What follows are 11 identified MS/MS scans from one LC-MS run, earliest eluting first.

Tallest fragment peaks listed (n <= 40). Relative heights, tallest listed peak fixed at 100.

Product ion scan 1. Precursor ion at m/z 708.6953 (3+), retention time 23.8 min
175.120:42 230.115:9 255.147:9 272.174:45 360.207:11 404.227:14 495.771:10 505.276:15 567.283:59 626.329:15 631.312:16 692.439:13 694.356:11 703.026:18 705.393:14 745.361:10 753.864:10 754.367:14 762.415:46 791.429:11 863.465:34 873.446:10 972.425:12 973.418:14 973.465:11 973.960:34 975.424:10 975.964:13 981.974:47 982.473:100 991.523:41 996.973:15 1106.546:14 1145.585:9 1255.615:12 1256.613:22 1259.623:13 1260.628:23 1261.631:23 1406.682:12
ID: (+304.21)-REEGNQDQTGSLTQTR (99%)
Elemental formula: C78[13C]7H143N27[15N]2O34
Theoretical neutral mass: 2123.0528 Da
Identified fragments: 175.12 is y1, 230.12 is int(QT), 360.21 is b3^2, 404.23 is y3, 505.28 is y4, 567.28 is b7^2, 631.31 is b8^2, 703.03 is p-NH3^3, 705.39 is y6, 753.86 is b11^2, 754.37 is b11^2 M+1, 762.42 is y7, 863.47 is y8, 873.45 is b5-NH3, 991.52 is y9, 1106.55 is y10

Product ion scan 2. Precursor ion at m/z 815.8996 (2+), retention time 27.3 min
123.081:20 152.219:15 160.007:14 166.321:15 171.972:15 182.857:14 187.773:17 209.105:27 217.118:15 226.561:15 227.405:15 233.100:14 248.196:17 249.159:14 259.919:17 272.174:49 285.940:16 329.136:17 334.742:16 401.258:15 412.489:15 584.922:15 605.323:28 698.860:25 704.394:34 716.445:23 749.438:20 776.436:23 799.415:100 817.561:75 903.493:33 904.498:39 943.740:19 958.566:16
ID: (+304.21)-GGDAVAQPQEHAM(+15.99) (85%)
Elemental formula: C61[13C]7H108N18[15N]2O24S
Theoretical neutral mass: 1629.7742 Da
Identified fragments: 605.32 is b4, 704.39 is b5, 903.49 is b7

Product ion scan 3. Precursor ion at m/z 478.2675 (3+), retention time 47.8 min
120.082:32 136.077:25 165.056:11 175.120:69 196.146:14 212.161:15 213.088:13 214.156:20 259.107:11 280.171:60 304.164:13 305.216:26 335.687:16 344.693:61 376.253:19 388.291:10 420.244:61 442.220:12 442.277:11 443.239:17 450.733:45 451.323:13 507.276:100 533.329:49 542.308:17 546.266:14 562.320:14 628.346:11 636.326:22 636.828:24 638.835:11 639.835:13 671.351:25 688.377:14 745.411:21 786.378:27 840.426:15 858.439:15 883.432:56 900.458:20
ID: (+304.21)-DLPDEVRER (99%)
Elemental formula: C54[13C]7H102N16[15N]2O21
Theoretical neutral mass: 1431.7642 Da
Identified fragments: 175.12 is y1, 213.09 is int(PD), 280.17 is y4^2, 304.16 is y2, 305.22 is cleaved tag, 335.69 is y5-H2O^2, 344.69 is y5^2, 420.24 is b1, 442.22 is y7-NH3^2, 443.24 is y3-NH3, 450.73 is y7^2, 507.28 is y8^2, 533.33 is b2, 542.31 is y4-NH3, 671.35 is y5-NH3, 688.38 is y5, 745.41 is b4, 786.38 is y6-NH3, 883.43 is y7-NH3, 900.46 is y7

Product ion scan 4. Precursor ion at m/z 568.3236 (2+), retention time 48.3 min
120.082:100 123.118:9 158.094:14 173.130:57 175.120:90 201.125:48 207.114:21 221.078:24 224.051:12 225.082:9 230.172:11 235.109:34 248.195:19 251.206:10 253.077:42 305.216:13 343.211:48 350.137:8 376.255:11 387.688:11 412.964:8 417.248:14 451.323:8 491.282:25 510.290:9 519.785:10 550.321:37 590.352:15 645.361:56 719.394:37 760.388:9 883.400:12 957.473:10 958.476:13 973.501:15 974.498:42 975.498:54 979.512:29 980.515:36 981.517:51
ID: (+304.21)-ADVELER (98%)
Elemental formula: C42[13C]7H83N11[15N]2O17
Theoretical neutral mass: 1134.6205 Da
Identified fragments: 158.09 is y1-NH3, 175.12 is y1, 305.22 is cleaved tag, 376.26 is b1, 417.25 is y3, 491.28 is b2, 590.35 is b3, 645.36 is y5, 719.39 is b4, 760.39 is y6

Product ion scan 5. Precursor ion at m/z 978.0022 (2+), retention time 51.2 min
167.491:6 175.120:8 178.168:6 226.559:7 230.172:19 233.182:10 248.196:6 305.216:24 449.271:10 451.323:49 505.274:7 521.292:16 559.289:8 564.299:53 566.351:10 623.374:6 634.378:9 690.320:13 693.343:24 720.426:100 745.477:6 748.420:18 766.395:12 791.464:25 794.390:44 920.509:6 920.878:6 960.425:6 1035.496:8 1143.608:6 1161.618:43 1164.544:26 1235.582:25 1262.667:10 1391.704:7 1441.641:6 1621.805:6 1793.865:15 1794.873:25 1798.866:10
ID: (+304.21)-SGDETPGSEAPGDK(+304.21) (99%)
Elemental formula: C69[13C]14H133N17[15N]4O32
Theoretical neutral mass: 1953.9777 Da
Identified fragments: 305.22 is cleaved tag, 449.27 is b2, 451.32 is y1, 564.30 is b3, 566.35 is y2, 623.37 is y3, 693.34 is b4, 720.43 is y4, 766.40 is a5, 791.46 is y5, 794.39 is b5, 920.51 is y6, 1035.50 is b8, 1143.61 is y9-H2O, 1161.62 is y9, 1164.54 is b9, 1235.58 is b10, 1262.67 is y10, 1391.70 is y11

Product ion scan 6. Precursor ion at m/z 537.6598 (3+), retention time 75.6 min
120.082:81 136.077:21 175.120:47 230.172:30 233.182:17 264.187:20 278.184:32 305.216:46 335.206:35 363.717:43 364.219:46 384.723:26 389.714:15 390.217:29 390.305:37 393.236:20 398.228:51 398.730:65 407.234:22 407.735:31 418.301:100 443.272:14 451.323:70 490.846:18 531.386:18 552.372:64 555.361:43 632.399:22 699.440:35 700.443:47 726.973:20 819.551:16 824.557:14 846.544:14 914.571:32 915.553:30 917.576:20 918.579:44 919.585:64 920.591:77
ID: (+304.21)-IHNGSVFTK(+304.21) (99%)
Elemental formula: C61[13C]14H121N15[15N]4O19
Theoretical neutral mass: 1609.9437 Da
Identified fragments: 120.08 is imm. F, 278.18 is b2^2, 305.22 is cleaved tag, 335.21 is b3^2, 363.72 is b4^2, 390.31 is a1, 398.23 is b5-H2O^2, 407.23 is b5^2, 418.30 is b1, 443.27 is y5^2, 451.32 is y1, 552.37 is y2, 555.36 is b2, 699.44 is y3

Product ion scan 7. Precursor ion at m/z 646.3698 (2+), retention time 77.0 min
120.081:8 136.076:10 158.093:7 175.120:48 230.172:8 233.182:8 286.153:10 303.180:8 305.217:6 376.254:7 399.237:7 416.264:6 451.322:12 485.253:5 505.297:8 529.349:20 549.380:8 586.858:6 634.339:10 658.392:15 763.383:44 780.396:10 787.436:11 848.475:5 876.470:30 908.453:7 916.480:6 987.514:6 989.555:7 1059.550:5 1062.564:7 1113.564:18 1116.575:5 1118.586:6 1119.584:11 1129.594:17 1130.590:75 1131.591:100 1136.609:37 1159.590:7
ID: (+304.21)-AEEELLQR (99%)
Elemental formula: C49[13C]7H95N13[15N]2O19
Theoretical neutral mass: 1290.7104 Da
Identified fragments: 158.09 is y1-NH3, 175.12 is y1, 286.15 is y2-NH3, 303.18 is y2, 305.22 is cleaved tag, 376.25 is b1, 399.24 is y3-NH3, 416.26 is y3, 505.30 is b2, 529.35 is y4, 634.34 is b3, 658.39 is y5, 763.38 is b4, 787.44 is y6, 848.48 is a5, 876.47 is b5, 916.48 is y7, 989.56 is b6

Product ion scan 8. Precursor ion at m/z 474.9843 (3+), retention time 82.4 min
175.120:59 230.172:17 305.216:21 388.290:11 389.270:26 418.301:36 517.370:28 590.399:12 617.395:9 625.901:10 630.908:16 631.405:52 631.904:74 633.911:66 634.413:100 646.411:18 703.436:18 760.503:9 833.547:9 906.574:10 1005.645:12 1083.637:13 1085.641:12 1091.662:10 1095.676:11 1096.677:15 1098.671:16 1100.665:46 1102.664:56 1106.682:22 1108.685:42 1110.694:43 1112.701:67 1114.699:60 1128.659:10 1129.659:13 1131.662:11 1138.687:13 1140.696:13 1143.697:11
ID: (+304.21)-LVEGLK(+304.21)R (85%); (+304.21)-IVEGLK(+304.21)R (15%)
Mass alone cannot separate the I and L versions.
Elemental formula: C52[13C]14H117N13[15N]4O16
Theoretical neutral mass: 1421.9215 Da
Identified fragments for the leading candidate: 175.12 is y1, 305.22 is cleaved tag, 389.27 is y4^2, 418.30 is b1, 517.37 is b2, 590.40 is y2-NH3, 646.41 is b3, 703.44 is b4, 760.50 is y4-NH3, 906.57 is y5, 1005.65 is y6

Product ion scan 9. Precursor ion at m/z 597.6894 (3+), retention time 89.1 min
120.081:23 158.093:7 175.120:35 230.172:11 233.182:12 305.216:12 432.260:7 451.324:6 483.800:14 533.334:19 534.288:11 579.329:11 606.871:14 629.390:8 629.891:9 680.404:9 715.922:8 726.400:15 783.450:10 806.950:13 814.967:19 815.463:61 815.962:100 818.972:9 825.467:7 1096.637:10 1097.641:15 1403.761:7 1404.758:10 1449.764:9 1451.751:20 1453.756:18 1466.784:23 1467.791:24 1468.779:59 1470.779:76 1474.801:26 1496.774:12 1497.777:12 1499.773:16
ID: (+304.21)-NDK(+304.21)VFFASVR (99%)
Elemental formula: C70[13C]14H133N17[15N]4O21
Theoretical neutral mass: 1790.0336 Da
Identified fragments: 120.08 is imm. F, 158.09 is y1-NH3, 175.12 is y1, 305.22 is cleaved tag, 432.26 is y4, 483.80 is b3^2, 533.33 is b4^2, 534.29 is b2, 579.33 is y5, 606.87 is b5^2, 629.39 is y8^2, 629.89 is y8^2 M+1, 680.40 is b6^2, 715.92 is b7^2, 726.40 is y6, 825.47 is y7

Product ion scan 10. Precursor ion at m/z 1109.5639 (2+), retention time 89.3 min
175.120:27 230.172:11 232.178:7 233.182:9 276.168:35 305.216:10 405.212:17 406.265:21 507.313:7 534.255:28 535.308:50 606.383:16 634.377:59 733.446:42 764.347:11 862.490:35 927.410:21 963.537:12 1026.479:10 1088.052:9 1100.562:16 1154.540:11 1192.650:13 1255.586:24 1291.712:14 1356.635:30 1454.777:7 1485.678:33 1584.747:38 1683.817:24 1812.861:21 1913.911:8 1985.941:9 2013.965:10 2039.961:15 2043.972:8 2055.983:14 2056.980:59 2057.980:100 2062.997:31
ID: (+304.21)-TEVVETTQVYTEEETR (99%)
Elemental formula: C88[13C]7H153N21[15N]2O37
Theoretical neutral mass: 2217.0973 Da
Identified fragments: 175.12 is y1, 276.17 is y2, 305.22 is cleaved tag, 405.21 is y3, 406.27 is b1, 507.31 is a2, 534.26 is y4, 535.31 is b2, 606.38 is a3, 634.38 is b3, 733.45 is b4, 764.35 is y6, 862.49 is b5, 927.41 is y7, 963.54 is b6, 1026.48 is y8, 1100.56 is p-H2O^2, 1154.54 is y9, 1192.65 is b8, 1255.59 is y10, 1291.71 is b9, 1356.64 is y11, 1454.78 is b10, 1485.68 is y12, 1584.75 is y13, 1683.82 is y14, 1812.86 is y15

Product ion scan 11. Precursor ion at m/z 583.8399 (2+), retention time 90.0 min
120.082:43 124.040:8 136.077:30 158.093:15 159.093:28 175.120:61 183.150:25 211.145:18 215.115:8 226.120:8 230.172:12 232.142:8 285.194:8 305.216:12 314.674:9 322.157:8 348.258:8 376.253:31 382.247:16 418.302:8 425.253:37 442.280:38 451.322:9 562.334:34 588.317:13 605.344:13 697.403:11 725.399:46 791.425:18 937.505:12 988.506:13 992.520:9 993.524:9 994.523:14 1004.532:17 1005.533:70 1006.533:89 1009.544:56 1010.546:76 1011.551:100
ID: (+304.21)-AWYPLGR (99%)
Elemental formula: C50[13C]7H84N12[15N]2O12
Theoretical neutral mass: 1165.6569 Da
Identified fragments: 136.08 is imm. Y, 158.09 is y1-NH3, 159.09 is imm. W, 175.12 is y1, 215.12 is y2-NH3, 232.14 is y2, 305.22 is cleaved tag, 348.26 is a1, 376.25 is b1, 425.25 is y4-NH3, 442.28 is y4, 562.33 is b2, 588.32 is y5-NH3, 605.34 is y5, 697.40 is a3, 725.40 is b3, 791.43 is y6

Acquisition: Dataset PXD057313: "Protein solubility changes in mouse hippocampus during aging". Sample organism: Mus musculus. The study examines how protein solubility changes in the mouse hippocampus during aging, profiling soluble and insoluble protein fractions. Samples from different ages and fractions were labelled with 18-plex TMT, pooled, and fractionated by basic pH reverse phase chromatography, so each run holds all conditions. Sample conditions: run type: fraction series; material: hippocampus; fraction: 15. The digesting enzyme was trypsin. Instrument and fragmentation method: Orbitrap Exploris 480, HCD.